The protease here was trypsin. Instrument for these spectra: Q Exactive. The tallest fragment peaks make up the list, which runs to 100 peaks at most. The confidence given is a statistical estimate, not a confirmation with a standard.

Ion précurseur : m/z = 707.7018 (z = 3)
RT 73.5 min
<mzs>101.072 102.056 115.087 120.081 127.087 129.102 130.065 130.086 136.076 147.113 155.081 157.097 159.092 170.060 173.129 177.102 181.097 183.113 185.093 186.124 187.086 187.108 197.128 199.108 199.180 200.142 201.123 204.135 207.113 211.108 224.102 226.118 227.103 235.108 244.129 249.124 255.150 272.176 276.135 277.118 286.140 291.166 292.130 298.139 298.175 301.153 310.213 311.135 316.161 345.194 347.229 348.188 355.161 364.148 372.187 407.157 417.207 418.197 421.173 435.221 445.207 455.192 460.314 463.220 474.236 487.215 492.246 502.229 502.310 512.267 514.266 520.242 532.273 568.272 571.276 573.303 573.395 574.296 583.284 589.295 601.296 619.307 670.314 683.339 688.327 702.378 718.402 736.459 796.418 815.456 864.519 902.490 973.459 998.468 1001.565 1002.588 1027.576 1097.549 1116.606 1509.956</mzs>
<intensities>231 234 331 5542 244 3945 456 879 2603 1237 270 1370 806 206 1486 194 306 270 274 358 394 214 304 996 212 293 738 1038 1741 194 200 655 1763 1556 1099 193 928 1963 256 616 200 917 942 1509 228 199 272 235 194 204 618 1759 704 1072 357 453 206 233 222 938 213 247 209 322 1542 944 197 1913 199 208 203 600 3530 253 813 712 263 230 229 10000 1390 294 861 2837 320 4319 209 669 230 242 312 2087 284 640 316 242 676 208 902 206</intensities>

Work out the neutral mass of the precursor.
The calculation (m/z − 1.00728) × 3 returns 2120.084 Da.

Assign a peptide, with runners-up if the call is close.
GVSFEVPEAGFVSILGPSGSGK
Reliability: almost certain

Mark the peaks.
147.11 [y1]; 204.14 [y2]; 291.17 [y3]; 348.19 [y4]; 435.22 [y5]; 532.27 [y6]; 589.30 [y7]; 702.38 [y8]; 815.46 [y9]; 902.49 [y10]; 1001.57 [y11]; 157.10 [b2]; 244.13 [b3]; 520.24 [b5]; 619.31 [b6]; 973.46 [b10]; 130.09 [y1-NH3]; 186.12 [y2-H2O]; 187.11 [y2-NH3]; 417.21 [y5-H2O]; 418.20 [y5-NH3]; 514.27 [y6-H2O]; 571.28 [y7-H2O]; 226.12 [b3-H2O]; 502.23 [b5-H2O]; 601.30 [b6-H2O]; 129.10 [a2]; 492.25 [a5]; 127.09 [internal GP-CO]; 155.08 [internal GP]; 173.13 [internal SI-CO]; 183.11 [internal SI-H2O]; 185.09 [internal PS]; 197.13 [internal VP]; 199.11 [internal PE-CO]; 201.12 [internal SI]; 207.11 [internal SF-CO]; 227.10 [internal PE]; 235.11 [internal SF]; 249.12 [internal FE-CO]; 276.14 [internal AGF]; 277.12 [internal FE]; 298.14 [internal PEA]; 355.16 [internal PEAG]; 364.15 [internal SFE]; 463.22 [internal VSFE]; 102.06 [imm(E)]; 120.08 [imm(F)]

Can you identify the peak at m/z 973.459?
At m/z 973.459 the ion is b10, which denotes the first 10 residues (GVSFEVPEAG), charge 1+.